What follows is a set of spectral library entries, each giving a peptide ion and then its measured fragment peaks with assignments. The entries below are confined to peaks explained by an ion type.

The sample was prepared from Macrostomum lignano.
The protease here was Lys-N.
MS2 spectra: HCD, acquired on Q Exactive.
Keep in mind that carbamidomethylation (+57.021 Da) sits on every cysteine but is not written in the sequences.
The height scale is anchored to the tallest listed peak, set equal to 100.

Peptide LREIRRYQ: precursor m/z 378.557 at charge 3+
peak 101.072 22 [immonium Q]
peak 102.056 19 [immonium E]
peak 130.050 28 [y1-NH3]
peak 136.076 53 [immonium Y]
peak 147.077 19 [y1]
peak 253.166 60 [b2-NH3]
peak 270.193 41 [b2]
peak 359.704 31 [y5-NH3++]
peak 368.217 100 [y5++]
peak 371.241 58 [a3]
peak 372.881 67 [prec-NH3+++]
peak 399.235 79 [b3]
peak 404.251 46 [b6-NH3++]
peak 412.765 25 [b6++]
peak 432.738 17 [y6++]
peak 485.784 21 [b7-NH3++]
peak 502.276 42 [y7-NH3++]
Certainty: 99%

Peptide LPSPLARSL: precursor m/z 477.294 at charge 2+
peak 132.102 4 [y1]
peak 157.097 40 [PS-CO internal]
peak 167.082 6 [PS-H2O internal]
peak 183.150 35 [a2]
peak 185.092 44 [PS internal]
peak 211.145 26 [b2]
peak 280.166 5 [b3-H2O]
peak 298.176 10 [b3]
peak 328.708 79 [y6++]
peak 363.219 7 [y7-H2O++]
peak 372.225 7 [y7++]
peak 375.235 3 [y3]
peak 420.751 16 [y8++]
peak 438.282 3 [PLAR internal]
peak 446.273 27 [y4]
peak 525.315 3 [PLARS internal]
peak 559.357 25 [y5]
peak 639.384 3 [y6-NH3]
peak 656.410 100 [y6]
peak 725.432 3 [y7-H2O]
peak 743.443 70 [y7]
peak 840.495 22 [y8]
Certainty: 99%

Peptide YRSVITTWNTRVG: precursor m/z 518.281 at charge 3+
peak 136.076 7 [immonium Y]
peak 159.092 93 [immonium W]
peak 175.108 8 [y2]
peak 260.140 9 [TW-CO internal]
peak 288.134 5 [TW internal]
peak 303.145 8 [b2-NH3]
peak 331.209 8 [y3]
peak 358.180 12 [y6-NH3++]
peak 372.200 6 [NTR internal]
peak 407.204 10 [b3]
peak 432.257 31 [y4]
peak 478.278 18 [a4]
peak 506.273 46 [b4]
peak 529.273 15 [y5-NH3]
peak 546.300 100 [y5]
peak 591.363 19 [a5]
peak 619.357 29 [b5]
peak 702.395 22 [b6-H2O]
peak 715.354 7 [y6-NH3]
peak 720.405 13 [b6]
peak 732.380 46 [y6]
peak 793.459 13 [a7]
peak 803.443 17 [b7-H2O]
peak 821.453 17 [b7]
peak 833.427 17 [y7]
peak 934.476 7 [y8]
Certainty: 99%